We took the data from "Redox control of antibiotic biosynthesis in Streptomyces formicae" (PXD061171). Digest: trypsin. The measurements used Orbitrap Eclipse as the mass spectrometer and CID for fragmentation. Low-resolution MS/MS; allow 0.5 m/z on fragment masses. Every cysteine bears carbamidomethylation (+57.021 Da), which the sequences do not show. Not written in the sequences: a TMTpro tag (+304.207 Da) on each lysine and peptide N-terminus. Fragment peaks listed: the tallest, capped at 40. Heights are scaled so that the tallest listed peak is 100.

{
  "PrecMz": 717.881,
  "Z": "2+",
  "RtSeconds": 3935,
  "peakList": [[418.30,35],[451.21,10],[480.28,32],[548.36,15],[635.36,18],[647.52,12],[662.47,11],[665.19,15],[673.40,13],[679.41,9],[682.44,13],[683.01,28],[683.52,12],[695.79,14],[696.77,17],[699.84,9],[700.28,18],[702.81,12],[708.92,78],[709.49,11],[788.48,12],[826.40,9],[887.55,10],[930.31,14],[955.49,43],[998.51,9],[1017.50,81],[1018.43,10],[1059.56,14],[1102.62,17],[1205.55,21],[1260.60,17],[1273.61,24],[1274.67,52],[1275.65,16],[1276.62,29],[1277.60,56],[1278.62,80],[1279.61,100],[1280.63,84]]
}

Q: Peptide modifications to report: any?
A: The answer is no.

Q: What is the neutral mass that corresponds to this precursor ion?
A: Evaluating 2 × (m/z − 1.00728) gives 1433.747 Da.

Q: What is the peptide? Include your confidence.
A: LSGYTEFSAR - 99%

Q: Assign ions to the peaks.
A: 1017.50: y9, 708.92: precursor-H2O²⁺, 955.49: b6, 418.30: b1, 480.28: y4, 1102.62: b7, 1260.60: b9, 930.31: y8, 1018.43: y9+i, 826.40: b5

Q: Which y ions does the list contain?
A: y4, y8 and y9.